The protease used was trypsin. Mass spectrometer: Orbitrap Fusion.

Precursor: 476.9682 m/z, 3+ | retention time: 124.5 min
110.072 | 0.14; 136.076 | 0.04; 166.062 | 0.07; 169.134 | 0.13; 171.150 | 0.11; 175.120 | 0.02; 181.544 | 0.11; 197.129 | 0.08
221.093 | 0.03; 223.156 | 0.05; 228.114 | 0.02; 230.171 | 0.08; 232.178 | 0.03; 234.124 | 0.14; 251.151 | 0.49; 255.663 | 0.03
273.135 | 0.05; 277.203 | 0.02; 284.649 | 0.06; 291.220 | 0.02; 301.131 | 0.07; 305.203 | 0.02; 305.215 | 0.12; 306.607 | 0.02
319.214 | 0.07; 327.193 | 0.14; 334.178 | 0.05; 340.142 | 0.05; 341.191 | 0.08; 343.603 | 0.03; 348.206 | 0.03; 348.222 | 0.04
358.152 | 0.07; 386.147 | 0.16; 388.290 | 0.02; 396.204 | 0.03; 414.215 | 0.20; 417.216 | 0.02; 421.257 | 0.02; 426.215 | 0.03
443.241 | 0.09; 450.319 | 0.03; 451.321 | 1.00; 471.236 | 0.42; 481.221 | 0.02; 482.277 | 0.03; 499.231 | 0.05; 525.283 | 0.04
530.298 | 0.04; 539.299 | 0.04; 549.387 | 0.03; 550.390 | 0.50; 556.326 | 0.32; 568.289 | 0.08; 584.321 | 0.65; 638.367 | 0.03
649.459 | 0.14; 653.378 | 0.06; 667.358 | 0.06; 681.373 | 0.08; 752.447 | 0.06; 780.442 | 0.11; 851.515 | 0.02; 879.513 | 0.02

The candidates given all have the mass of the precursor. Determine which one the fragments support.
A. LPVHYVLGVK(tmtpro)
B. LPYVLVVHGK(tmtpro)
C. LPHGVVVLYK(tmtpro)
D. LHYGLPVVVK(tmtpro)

Answer: D, LHYGLPVVVK(tmtpro).

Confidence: confident, 99%
Interpreted peaks: y1 451.321, y2 550.390, y3 649.459, b2 251.151, b3 414.215, b4 471.236, b5 584.321, b6 681.373, b6^2+ 341.191, b7 780.442, b8 879.513, b3-H2O 396.204, a2 223.156, a4 443.241, a5 556.326, a6 653.378, a7 752.447, a8 851.515, internal PV-CO 169.134, internal PV 197.129, internal YG 221.093, internal HY-CO 273.135, internal HY 301.131, internal YGL 334.178, internal HYG 358.152, immonium H 110.072, immonium Y 136.076, intact tag 305.215